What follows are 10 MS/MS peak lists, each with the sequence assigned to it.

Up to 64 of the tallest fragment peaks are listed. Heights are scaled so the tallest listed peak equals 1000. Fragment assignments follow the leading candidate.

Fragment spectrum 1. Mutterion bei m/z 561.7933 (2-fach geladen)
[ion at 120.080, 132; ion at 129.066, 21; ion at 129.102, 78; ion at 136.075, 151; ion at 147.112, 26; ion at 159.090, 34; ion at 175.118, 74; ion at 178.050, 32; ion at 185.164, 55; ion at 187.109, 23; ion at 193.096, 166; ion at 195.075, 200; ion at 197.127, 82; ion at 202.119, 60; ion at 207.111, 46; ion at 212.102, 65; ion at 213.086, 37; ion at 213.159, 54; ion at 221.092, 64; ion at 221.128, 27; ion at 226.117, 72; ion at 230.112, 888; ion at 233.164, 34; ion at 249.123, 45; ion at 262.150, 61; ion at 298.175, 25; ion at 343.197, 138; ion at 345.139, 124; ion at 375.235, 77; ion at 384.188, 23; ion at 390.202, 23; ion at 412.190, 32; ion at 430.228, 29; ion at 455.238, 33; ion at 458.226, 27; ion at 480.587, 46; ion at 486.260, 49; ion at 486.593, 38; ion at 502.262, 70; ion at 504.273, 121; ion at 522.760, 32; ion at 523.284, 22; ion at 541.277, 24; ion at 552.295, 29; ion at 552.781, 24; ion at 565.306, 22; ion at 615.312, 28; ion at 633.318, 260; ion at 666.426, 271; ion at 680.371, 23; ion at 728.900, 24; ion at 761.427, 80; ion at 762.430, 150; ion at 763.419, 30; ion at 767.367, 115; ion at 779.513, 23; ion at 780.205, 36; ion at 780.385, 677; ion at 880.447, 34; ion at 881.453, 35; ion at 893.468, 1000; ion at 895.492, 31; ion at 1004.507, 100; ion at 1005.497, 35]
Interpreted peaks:
* 175.118 = y1
* 262.150 = y2
* 375.235 = y3
* 504.273 = y4
* 633.318 = y5
* 780.385 = y6
* 893.468 = y7
* 230.112 = b2
* 343.197 = b3
* 486.260 = y4-18
* 615.312 = y5-18
* 1004.507 = y8-17
* 502.262 = y8-18(2+)
* 212.102 = b2-18
* 213.086 = b2-17
* 202.119 = a2
* 552.781 = precursor-18(2+)
* 390.202 = internal-LFE
* 120.080 = Imm-F
Candidates:
1. TQLFEELSR (prob. 0.99)

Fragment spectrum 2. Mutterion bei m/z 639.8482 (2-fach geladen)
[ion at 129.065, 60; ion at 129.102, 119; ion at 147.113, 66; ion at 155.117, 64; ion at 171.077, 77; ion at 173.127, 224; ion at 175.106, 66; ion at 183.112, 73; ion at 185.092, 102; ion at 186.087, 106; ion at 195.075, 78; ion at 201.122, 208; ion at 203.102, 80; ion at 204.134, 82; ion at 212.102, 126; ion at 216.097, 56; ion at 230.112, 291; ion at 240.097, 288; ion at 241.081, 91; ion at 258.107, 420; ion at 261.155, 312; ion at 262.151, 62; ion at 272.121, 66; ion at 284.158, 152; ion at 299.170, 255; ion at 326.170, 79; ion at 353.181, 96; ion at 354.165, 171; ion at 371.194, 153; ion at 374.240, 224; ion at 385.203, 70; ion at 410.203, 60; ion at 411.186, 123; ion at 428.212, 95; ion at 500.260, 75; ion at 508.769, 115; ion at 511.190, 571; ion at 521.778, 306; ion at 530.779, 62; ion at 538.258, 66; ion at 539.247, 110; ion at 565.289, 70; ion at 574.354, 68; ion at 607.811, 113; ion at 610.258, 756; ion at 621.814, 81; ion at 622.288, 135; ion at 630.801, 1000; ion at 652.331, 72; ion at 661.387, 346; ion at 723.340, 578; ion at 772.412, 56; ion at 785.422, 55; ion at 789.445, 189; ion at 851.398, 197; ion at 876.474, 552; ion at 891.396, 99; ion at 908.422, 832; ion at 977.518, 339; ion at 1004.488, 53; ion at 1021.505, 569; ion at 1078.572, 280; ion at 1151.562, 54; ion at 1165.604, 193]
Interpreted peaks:
* 147.113 = y1
* 204.134 = y2
* 261.155 = y3
* 374.240 = y4
* 574.354 = y6
* 661.387 = y7
* 789.445 = y8
* 876.474 = y9
* 977.518 = y10
* 1078.572 = y11
* 1165.604 = y12
* 201.122 = b2
* 129.102 = y1-18
* 772.412 = y8-17
* 530.779 = y11-18(2+)
* 183.112 = b2-18
* 284.158 = b3-18
* 385.203 = b4-18
* 173.127 = a2
Candidates:
1. LSTTSQSSILGGK (prob. 0.99)

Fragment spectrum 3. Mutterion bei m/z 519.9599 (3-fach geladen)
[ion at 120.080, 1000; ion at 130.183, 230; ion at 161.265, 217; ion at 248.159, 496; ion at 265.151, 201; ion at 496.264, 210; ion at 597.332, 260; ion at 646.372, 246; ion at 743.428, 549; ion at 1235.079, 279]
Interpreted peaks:
* 248.159 = y2
* 646.372 = y6
* 743.428 = y7
* 597.332 = b7
* 120.080 = Imm-F
Candidates:
1. IQGIGAGFAPAVLDTK (prob. 0.90)

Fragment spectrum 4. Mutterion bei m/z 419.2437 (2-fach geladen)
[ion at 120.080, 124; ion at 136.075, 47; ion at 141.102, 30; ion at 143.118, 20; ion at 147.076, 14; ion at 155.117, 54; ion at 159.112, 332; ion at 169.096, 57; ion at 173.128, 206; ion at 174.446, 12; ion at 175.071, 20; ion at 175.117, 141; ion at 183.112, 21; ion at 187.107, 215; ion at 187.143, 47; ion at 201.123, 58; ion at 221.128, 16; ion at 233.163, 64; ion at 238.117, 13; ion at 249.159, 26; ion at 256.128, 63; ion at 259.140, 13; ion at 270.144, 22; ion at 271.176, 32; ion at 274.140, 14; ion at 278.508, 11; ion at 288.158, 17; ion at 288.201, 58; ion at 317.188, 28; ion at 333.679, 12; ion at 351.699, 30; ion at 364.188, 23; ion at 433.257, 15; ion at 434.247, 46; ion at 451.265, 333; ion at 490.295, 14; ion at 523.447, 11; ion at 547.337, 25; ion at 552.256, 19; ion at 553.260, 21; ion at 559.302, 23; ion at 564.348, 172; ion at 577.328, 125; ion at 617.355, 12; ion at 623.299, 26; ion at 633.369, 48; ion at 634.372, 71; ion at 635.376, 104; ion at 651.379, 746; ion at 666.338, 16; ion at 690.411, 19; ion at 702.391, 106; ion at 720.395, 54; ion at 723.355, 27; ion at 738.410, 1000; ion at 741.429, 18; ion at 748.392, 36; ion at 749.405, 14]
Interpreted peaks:
* 175.117 = y1
* 288.201 = y2
* 451.265 = y3
* 564.348 = y4
* 651.379 = y5
* 738.410 = y6
* 187.107 = b2
* 274.140 = b3
* 271.176 = y2-17
* 433.257 = y3-18
* 633.369 = y5-18
* 317.188 = y5-18(2+)
* 720.395 = y6-18
* 169.096 = b2-18
* 256.128 = b3-18
* 159.112 = a2
* 147.076 = internal-SS-28
* 173.128 = internal-SL-28
* 175.071 = internal-SS
* 183.112 = internal-SL-18
* 201.123 = internal-SL
* 136.075 = Imm-Y
Candidates:
1. VSSLYLR (prob. 0.99)

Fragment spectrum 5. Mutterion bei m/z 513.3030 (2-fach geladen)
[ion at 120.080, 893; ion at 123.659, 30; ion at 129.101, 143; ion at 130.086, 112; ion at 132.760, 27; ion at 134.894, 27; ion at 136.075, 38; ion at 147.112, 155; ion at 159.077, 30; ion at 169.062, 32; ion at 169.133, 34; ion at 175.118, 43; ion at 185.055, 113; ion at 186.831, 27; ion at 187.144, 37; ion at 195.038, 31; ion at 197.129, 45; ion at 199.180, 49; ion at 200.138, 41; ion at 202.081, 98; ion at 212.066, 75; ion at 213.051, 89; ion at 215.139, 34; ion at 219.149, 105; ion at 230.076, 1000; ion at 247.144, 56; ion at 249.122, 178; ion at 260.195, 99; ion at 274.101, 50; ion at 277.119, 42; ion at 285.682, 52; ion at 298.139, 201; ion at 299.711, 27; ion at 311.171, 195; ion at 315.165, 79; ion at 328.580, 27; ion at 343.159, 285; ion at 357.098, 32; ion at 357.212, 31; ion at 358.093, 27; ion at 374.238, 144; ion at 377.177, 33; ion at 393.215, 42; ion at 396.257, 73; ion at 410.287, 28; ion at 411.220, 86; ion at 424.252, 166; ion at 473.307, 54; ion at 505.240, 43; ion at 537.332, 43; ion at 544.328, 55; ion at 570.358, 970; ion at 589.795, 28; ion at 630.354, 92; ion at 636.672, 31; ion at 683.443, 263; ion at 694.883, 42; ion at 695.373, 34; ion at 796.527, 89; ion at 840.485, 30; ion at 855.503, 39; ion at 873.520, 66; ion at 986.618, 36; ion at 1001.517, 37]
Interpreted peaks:
* 147.112 = y1
* 260.195 = y2
* 374.238 = y3
* 473.307 = y4
* 570.358 = y5
* 285.682 = y5(2+)
* 683.443 = y6
* 796.527 = y7
* 230.076 = b2
* 343.159 = b3
* 129.101 = y1-18
* 130.086 = y1-17
* 357.212 = y3-17
* 212.066 = b2-18
* 213.051 = b2-17
* 202.081 = a2
* 315.165 = a3
* 169.133 = internal-PV-28
* 197.129 = internal-PV
* 311.171 = internal-PVN
* 424.252 = internal-LPVN
Candidates:
1. DNLLPVNIK (prob. 0.99)

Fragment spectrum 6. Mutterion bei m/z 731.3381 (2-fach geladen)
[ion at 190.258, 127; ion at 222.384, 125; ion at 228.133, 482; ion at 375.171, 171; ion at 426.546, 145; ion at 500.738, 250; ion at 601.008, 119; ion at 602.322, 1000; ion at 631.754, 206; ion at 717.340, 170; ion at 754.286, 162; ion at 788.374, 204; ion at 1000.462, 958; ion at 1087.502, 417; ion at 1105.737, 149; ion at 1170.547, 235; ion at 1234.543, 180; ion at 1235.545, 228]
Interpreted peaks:
* 602.322 = y6
* 717.340 = y7
* 788.374 = y8
* 1000.462 = y10
* 500.738 = y10(2+)
* 1087.502 = y11
* 1234.543 = y12
* 228.133 = b2
* 375.171 = b3
* 1235.545 = y12 isotope
Candidates:
1. VQM[+15.9949]SPDADPSSGVR (prob. 0.90)

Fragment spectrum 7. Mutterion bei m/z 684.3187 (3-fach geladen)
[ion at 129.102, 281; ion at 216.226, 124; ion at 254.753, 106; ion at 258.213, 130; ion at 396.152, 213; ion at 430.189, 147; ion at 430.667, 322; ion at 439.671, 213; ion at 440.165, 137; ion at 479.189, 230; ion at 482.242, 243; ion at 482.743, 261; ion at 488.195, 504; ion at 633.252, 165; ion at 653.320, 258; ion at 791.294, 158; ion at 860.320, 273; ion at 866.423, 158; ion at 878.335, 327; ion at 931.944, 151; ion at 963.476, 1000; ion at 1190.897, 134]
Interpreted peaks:
* 866.423 = y7
* 963.476 = y8
* 482.242 = y8(2+)
* 791.294 = b7
* 396.152 = b7(2+)
* 878.335 = b8
* 439.671 = b8(2+)
* 488.195 = b9(2+)
* 129.102 = y1-18
* 860.320 = b8-18
* 430.667 = b8-18(2+)
* 479.189 = b9-18(2+)
* 633.252 = internal-PYNEE
* 482.743 = y8(2+) isotope
Candidates:
1. AHSHDQDSPLPYNEEIAK (prob. 0.90)

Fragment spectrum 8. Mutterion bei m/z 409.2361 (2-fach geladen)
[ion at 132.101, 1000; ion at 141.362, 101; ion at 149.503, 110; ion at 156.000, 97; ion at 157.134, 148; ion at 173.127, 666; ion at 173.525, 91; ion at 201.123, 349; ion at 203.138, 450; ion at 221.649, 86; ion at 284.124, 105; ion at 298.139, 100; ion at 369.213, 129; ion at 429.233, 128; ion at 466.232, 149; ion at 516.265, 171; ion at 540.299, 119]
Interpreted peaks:
* 132.101 = y1
* 203.138 = y2
* 201.123 = b2
* 429.233 = b4
* 516.265 = b5
* 173.127 = a2
Candidates:
1. SLLDSVAI (prob. 0.99)

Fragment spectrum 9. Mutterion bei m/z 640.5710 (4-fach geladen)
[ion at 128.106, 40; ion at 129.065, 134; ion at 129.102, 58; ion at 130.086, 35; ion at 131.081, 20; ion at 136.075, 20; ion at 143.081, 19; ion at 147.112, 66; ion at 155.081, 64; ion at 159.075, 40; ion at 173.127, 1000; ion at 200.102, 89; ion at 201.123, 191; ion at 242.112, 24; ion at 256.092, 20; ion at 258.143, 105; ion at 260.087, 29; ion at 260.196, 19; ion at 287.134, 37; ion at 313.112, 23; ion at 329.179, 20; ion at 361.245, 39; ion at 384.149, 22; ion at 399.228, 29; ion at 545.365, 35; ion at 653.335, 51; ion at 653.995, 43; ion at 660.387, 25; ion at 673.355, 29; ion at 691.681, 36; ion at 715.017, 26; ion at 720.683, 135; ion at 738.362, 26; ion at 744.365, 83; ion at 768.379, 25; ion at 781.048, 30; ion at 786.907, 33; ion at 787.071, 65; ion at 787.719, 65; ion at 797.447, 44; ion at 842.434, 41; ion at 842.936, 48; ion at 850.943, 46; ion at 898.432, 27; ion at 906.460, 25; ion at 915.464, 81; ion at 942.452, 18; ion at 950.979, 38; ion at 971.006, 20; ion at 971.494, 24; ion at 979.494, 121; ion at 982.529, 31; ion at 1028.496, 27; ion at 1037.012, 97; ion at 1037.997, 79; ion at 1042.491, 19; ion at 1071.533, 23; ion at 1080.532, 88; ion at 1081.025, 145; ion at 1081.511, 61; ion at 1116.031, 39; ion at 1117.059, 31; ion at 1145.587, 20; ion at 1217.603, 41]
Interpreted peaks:
* 147.112 = y1
* 260.196 = y2
* 361.245 = y3
* 545.365 = y5
* 660.387 = y6
* 797.447 = y7
* 399.228 = y7(2+)
* 1217.603 = y10
* 673.355 = y11(2+)
* 786.907 = y13(2+)
* 850.943 = y14(2+)
* 915.464 = y15(2+)
* 950.979 = y16(2+)
* 979.494 = y17(2+)
* 653.335 = y17(3+)
* 1037.012 = y18(2+)
* 691.681 = y18(3+)
* 1080.532 = y19(2+)
* 720.683 = y19(3+)
* 1116.031 = y20(2+)
* 744.365 = y20(3+)
* 201.123 = b2
* 258.143 = b3
* 329.179 = b4
* 129.102 = y1-18
* 130.086 = y1-17
* 1071.533 = y9-17
* 842.434 = y14-17(2+)
* 906.460 = y15-18(2+)
* 1028.496 = y18-17(2+)
* 173.127 = a2
* 129.065 = internal-GA
* 131.081 = internal-AS-28
* 143.081 = internal-AA
* 159.075 = internal-AS
* 200.102 = internal-GAA
* 260.087 = internal-SDG
* 287.134 = internal-GAAS
* 136.075 = Imm-Y
* 842.936 = y14-17(2+) isotope
* 1081.025 = y19(2+) isotope
Candidates:
1. SIGAASDGAEQNLKEQYHDALTIK (prob. 0.99)

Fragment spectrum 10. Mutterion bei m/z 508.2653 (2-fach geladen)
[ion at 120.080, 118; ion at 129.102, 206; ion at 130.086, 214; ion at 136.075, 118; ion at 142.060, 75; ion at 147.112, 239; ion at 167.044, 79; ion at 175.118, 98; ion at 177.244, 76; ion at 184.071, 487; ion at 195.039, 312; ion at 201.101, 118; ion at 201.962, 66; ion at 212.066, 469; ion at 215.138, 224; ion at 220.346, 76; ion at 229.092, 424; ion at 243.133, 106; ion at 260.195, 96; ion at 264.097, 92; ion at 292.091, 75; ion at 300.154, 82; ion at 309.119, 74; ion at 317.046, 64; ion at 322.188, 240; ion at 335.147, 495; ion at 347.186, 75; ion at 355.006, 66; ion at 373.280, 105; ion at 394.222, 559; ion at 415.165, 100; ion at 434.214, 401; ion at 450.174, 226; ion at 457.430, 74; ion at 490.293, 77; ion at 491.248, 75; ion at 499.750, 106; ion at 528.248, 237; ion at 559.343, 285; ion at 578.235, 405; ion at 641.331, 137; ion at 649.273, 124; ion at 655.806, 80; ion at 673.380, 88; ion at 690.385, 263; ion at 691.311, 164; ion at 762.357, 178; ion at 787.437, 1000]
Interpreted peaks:
* 147.112 = y1
* 260.195 = y2
* 373.280 = y3
* 559.343 = y5
* 690.385 = y6
* 787.437 = y7
* 394.222 = y7(2+)
* 229.092 = b2
* 129.102 = y1-18
* 130.086 = y1-17
* 212.066 = b2-17
* 309.119 = b3-17
* 201.101 = a2
* 499.750 = precursor-17(2+)
* 215.138 = internal-EL-28
* 243.133 = internal-EL
* 300.154 = internal-GEL
* 415.165 = internal-PMGE
* 528.248 = internal-PMGEL
* 641.331 = internal-PMGELI
Candidates:
1. NNPMGELIK (prob. 0.99)

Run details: Species sampled: Caenorhabditis elegans. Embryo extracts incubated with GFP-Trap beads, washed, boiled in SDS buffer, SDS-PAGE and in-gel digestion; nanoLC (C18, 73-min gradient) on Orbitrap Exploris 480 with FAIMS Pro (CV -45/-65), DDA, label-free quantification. Recorded for this sample: material: embryos; treatment: heat stress (26 °C); extract: GFP-Trap immunoprecipitation. The proteins were cleaved with trypsin. Data were collected with HCD fragmentation on Orbitrap Exploris 480.